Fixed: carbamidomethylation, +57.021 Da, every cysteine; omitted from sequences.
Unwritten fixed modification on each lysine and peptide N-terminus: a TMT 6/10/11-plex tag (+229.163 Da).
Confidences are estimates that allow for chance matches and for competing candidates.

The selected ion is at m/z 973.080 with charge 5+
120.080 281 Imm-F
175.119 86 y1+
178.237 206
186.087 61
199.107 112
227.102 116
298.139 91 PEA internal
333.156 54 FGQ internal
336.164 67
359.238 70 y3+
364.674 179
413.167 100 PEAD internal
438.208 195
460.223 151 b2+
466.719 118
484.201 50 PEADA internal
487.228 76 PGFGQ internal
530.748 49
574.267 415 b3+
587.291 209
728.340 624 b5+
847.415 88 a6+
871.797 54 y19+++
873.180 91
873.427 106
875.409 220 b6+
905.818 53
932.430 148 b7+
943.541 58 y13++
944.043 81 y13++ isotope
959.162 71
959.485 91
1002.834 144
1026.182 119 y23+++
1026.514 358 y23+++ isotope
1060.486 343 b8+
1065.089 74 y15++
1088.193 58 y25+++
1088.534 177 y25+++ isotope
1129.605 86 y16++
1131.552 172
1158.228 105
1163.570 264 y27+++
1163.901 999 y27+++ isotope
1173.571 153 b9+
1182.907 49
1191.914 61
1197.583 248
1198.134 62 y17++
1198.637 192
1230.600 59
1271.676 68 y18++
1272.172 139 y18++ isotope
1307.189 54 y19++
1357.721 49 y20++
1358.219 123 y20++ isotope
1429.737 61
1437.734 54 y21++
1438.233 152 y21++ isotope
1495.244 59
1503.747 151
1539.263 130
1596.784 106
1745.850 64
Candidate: DDNPGFGQLVTPEADAMCTAFHENEQRFLGKYLYEIAR 0.99
Molecular formula: C210[13C]8H328N54[15N]2O66S2 | Calculated mass: 4860.3682 Da | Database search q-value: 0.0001 | Source protein: Albumin (ALB, P49064) | Location: 131-168 | Taxon: Felis catus | Precursor neutral mass: 4860.364 Da

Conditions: The sample under study is from Felis catus. Sample details: material: kidney medulla. Enzyme used for proteolysis: trypsin. Acquisition instrument: Orbitrap Fusion Lumos.